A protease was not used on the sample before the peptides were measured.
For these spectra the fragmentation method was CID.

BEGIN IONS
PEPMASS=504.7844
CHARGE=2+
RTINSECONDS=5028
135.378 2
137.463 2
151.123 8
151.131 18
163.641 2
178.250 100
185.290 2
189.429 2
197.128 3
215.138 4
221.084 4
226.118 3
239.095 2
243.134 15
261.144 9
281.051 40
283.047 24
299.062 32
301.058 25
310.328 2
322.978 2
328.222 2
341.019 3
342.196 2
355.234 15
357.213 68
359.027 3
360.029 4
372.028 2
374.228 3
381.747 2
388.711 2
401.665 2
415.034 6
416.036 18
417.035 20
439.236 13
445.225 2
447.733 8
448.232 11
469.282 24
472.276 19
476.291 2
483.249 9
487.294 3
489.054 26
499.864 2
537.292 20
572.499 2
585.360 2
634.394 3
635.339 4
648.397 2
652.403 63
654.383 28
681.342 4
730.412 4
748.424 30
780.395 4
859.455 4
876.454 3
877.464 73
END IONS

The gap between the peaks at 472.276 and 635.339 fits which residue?
Spacing 163.063 -> tyrosine (Y), residue mass 163.063.

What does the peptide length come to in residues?
The peptide has 9 residues.

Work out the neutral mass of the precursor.
1007.554 Da, obtained as 2 × (m/z − 1.00728).

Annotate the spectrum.
877.46 = b(8) | 748.42 = b(7) | 537.29 = y(4) | 472.28 = b(5) | 243.13 = y(2)-H2O | 261.14 = y(2) | 730.41 = b(7)-H2O | 635.34 = b(6) | 681.34 = y(6) | 215.14 = b(2) | 859.46 = b(8)-H2O | 374.23 = y(3) | 197.13 = b(2)-H2O | 328.22 = b(3)

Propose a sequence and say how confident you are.
TLLGSYIEL
Probability: 99%
Alternative assignments: n/a

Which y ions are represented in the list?
y2, y3, y4 and y6.

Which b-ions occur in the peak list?
b2, b3, b5, b6, b7 and b8.